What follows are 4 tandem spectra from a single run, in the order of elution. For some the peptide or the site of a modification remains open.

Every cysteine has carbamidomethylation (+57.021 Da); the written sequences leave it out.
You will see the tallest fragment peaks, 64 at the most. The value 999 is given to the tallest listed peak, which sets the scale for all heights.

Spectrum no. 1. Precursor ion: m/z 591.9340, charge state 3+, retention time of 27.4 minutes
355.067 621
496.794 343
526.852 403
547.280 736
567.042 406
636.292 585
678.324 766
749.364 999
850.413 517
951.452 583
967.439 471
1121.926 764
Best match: NSTDASVM(ox)TTAMSGVER picked at isotope +1 0.90
Modifications: oxidation on M8 | Bonds covered: 5 of 16 | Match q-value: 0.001 | Neutral mass: 1772.780 Da (M+1 peak)
Peak assignments: y5 = 547.28, y6 = 678.32, y7 = 749.36, y8 = 850.41, y9 = 951.45

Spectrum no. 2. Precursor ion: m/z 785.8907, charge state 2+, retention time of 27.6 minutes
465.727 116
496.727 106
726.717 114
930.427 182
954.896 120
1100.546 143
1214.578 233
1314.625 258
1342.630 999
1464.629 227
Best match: LREESEGEVANQPL 0.60 / something unlisted 0.40
Neutral mass: 1569.767 Da
Peak assignments: b8 = 930.43, b11 = 1214.58, b12 = 1342.63, a12 = 1314.63

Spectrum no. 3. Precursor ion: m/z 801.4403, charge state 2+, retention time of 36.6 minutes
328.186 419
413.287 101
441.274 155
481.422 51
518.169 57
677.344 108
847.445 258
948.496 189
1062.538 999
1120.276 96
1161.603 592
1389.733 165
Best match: VLDLVNTGIQCSLR(me) 0.85 / something unlisted 0.15
Modifications: methylation on R14 | Bonds covered: 7 of 13 | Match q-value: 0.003 | Neutral mass: 1600.866 Da
Peak assignments: y5 = 677.34, y7 = 847.45, y8 = 948.50, y9 = 1062.54, y10 = 1161.60, y12 = 1389.73, b3 = 328.19, b4 = 441.27

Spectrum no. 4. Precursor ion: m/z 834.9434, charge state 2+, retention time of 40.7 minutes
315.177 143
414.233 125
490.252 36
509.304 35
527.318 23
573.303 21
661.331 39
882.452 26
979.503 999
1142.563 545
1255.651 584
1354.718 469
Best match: NTVVLYPFGW(diox)TAIR 0.20 / NTVVLYPFGW(diox)TALR 0.20 / something unlisted 0.60
Mass alone cannot separate the I and L versions.
Neutral mass: 1667.872 Da
Peak assignments (best match): y7 = 882.45, y8 = 979.50, y8(2+) = 490.25, y9 = 1142.56, y10 = 1255.65, y11 = 1354.72, b4 = 414.23, b5 = 527.32, y5-NH3 = 661.33, b5-H2O = 509.30

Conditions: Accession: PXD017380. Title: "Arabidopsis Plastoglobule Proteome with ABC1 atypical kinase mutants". The sample analysed here came from Arabidopsis thaliana. Sample details: strain: Col-0; time: 2.5 weeks growth; medium: soil, 16 hour photoperiod. Digestion was done with trypsin. Recorded on Q Exactive.